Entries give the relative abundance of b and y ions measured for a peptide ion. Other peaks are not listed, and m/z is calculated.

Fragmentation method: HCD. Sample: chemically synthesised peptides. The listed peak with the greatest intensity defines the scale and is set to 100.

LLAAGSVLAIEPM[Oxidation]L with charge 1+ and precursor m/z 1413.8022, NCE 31
227.175 5 b2 / 279.137 21 y2 / 298.213 14 b3 / 369.250 11 b4 / 376.190 100 y3 /
426.271 9 b5 / 505.233 7 y4 / 513.303 15 b6 / 612.372 54 b7 / 725.456 38 b8 /
796.493 43 b9 / 909.577 8 b10

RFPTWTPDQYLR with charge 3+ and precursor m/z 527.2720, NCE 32
175.119 9 y1 / 288.203 4 y2 / 304.177 7 b2 / 344.682 2 b5^2 / 395.206 3 b6^2 /
396.206 52 y6^2 / 446.730 5 y7^2 / 451.266 9 y3 / 502.277 30 b4 / 579.325 37 y4 /
688.357 33 b5 / 694.352 31 y5 / 789.404 18 b6 / 791.405 100 y6 / 892.452 6 y7

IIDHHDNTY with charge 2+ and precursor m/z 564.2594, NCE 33
182.081 69 y1 / 227.175 41 b2 / 283.129 65 y2 / 342.202 8 b3 / 366.177 30 b6^2 /
423.199 90 b7^2 / 473.723 23 b8^2 / 479.261 21 b4 / 507.717 16 y8^2 / 616.320 23 b5 /
649.258 59 y5 / 731.347 47 b6 / 786.317 51 y6 / 845.390 52 b7 / 901.344 100 y7 /
946.438 12 b8 / 1014.428 46 y8

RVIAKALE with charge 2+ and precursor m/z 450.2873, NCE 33
148.060 35 y1 / 256.177 5 b2 / 261.145 42 y2 / 284.700 6 b5^2 / 320.219 64 b6^2 /
369.261 12 b3 / 376.761 41 b7^2 / 440.298 49 b4 / 460.277 3 y4 / 568.393 100 b5 /
639.430 86 b6 / 752.514 5 b7

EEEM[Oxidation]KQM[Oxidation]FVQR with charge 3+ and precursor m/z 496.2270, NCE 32
175.119 41 y1 / 201.627 3 y3^2 / 259.092 10 b2 / 303.178 83 y2 / 348.679 6 y5^2 /
402.246 86 y3 / 412.708 4 y6^2 / 476.755 59 y7^2 / 549.314 100 y4 / 550.273 26 y8^2 /
614.794 13 y9^2 / 696.350 34 y5 / 824.408 27 y6 / 952.503 9 y7

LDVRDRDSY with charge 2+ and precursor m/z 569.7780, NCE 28
182.081 2 y1 / 435.725 11 b7^2 / 455.723 100 y7^2 / 479.241 1 b8^2 / 540.241 3 y4 /
599.315 2 b5

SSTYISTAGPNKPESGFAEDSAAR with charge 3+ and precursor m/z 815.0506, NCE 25
175.071 2 b2 / 276.119 4 b3 / 404.225 6 y4 / 433.704 2 y8^2 / 439.182 11 b4 /
519.252 4 y5 / 552.266 8 b5 / 618.778 6 y12^2 / 639.298 2 b6 / 648.295 6 y6 /
682.826 4 y13^2 / 719.332 9 y7 / 788.374 15 y15^2 / 789.376 4 b16^2 / 816.884 47 y16^2 /
852.403 27 y17^2 / 866.400 3 y8 / 902.927 28 y18^2 / 923.422 5 y9 / 946.443 100 y19^2 /
1002.985 35 y20^2 / 1010.454 6 y10 / 1084.516 15 y21^2 / 1135.040 7 y22^2 / 1139.496 2 y11 /
1236.549 18 y12

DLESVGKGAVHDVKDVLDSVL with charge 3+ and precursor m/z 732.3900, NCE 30
132.102 65 y1 / 229.118 85 b2 / 231.170 41 y2 / 358.161 33 b3 / 445.193 22 b4 /
544.261 8 b5 / 547.285 8 b11^2 / 601.283 6 b6 / 604.799 17 b12^2 / 654.333 8 b13^2 /
718.381 16 b14^2 / 775.894 23 b15^2 / 825.428 63 b16^2 / 857.436 12 b9 / 881.970 47 b17^2 /
919.505 17 y18^2 / 939.484 38 b18^2 / 956.505 21 b10 / 983.000 100 b19^2 / 1032.534 20 b20^2 /
1093.564 12 b11 / 1208.591 11 b12 / 1307.659 12 b13

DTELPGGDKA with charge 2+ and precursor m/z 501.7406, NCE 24
217.082 15 b2 / 218.150 1 y2 / 272.640 5 y6^2 / 346.124 40 b3 / 393.703 1 y8^2 /
444.227 2 y9^2 / 447.220 4 y5 / 459.209 16 b4 / 544.273 100 y6 / 657.357 16 y7 /
786.399 17 y8

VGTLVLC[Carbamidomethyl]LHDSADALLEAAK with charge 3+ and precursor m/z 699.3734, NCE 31
147.113 20 y1 / 157.097 33 b2 / 218.150 18 y2 / 258.145 41 b3 / 289.187 30 y3 /
371.229 24 b4 / 418.230 18 y4 / 470.297 12 b5 / 531.314 18 y5 / 620.812 39 y12^2 /
715.435 15 y7 / 757.369 39 y14^2 / 813.911 100 y15^2 / 830.462 18 y8 / 863.446 77 y16^2 /
919.988 29 y17^2 / 970.512 14 y18^2 / 988.531 16 y10 / 999.022 18 y19^2 / 1103.558 30 y11 /
1240.617 38 y12 / 1353.701 12 y13